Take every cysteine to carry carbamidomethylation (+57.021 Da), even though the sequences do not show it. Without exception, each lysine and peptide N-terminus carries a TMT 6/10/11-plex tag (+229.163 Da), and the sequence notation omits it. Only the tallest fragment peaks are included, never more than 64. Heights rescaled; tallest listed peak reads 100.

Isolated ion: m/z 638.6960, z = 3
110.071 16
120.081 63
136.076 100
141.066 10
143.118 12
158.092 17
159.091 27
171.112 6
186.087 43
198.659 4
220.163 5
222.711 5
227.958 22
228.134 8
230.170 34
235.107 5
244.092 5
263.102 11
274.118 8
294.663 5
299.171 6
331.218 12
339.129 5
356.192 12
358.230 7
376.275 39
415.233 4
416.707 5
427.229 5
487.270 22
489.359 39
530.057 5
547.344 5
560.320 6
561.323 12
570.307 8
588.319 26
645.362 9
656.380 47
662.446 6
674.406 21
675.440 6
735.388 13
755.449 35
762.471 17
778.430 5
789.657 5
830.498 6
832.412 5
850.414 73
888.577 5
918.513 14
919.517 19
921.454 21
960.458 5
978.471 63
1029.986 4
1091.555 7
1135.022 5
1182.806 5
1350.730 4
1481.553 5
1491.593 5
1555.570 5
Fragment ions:
376.275	y1 +K
489.359	y2 +L
675.440	y3 +W
762.471	y4 +S
331.218	b1 +T
656.380	b4 +PLD
755.449	b5 +V
918.513	b6 +Y
136.076	Imm-Y
159.091	Imm-W
230.170	tag ion
Best candidate: TPLDVYYASWLK, very high
Modifications: only the fixed ones
Formula: C87[13C]8H142N16[15N]2O23
Precursor mass error: -2.2 ppm
Intensity explained: 36%
Bonds covered: 8 of 11
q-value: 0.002
Protein: Nucleolar complex protein 2 (Noc2, Q9VIF0)
Position in protein: 632-643
Order taken from the database: P2-D4, Y7-A8

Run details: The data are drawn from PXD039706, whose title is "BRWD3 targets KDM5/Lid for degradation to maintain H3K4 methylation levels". The sample is from Drosophila melanogaster. Conditions of this sample: material: embryos; time: 18-24 h after egg laying; extract: anti-HA immunoprecipitation; mixed conditions: BRWD3-HA IP and Oregon-R control IP, 3 replicates each. The peptides result from digestion with trypsin. Spectra were recorded on Orbitrap Fusion using HCD fragmentation.